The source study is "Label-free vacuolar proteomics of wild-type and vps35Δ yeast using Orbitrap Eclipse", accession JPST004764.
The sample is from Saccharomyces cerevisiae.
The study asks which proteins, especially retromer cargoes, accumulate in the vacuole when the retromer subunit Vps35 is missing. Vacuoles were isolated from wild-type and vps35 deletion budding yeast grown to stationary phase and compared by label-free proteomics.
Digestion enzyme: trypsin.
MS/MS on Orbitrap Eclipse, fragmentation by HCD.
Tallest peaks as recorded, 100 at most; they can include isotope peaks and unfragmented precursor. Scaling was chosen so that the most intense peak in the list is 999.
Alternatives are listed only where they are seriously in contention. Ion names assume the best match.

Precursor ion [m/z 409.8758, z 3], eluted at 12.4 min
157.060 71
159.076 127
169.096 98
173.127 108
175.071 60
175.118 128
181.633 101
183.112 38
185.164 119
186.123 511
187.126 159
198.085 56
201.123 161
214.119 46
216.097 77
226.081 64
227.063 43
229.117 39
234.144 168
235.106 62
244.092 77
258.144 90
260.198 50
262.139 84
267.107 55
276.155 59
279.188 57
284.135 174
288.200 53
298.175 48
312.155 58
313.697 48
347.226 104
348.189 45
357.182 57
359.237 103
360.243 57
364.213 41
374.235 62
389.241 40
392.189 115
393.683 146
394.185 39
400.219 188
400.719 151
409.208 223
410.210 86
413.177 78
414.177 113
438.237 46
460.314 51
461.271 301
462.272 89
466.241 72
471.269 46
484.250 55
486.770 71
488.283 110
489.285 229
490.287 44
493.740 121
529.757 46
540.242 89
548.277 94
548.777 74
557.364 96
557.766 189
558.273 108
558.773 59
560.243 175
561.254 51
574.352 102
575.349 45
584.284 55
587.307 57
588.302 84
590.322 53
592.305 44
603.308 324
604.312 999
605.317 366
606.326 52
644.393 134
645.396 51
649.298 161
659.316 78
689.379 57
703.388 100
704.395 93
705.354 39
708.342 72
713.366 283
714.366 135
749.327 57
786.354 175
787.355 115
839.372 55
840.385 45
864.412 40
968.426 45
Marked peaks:
y2	276.155
y5	649.298
y6	786.354
y6(2+)	393.683
y8(2+)	493.740
y10(2+)	557.766
y2-18	258.144
y6(2+) M+1	394.185
y10(2+) M+1	558.273
y10(2+) M+2	558.773
y6 M+1	787.355
Best match: LGASLHNQMEK
Assignment confidence: 0.90
Not ruled out: -
Modifications: none
Chemical formula: C51H86N16O17S
Intensity explained: 12%
Backbone bonds with an ion: 5 of 10
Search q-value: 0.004
Order not fixed by the main ion series: G2-A3, S4-L5, N7-M9, E10-K11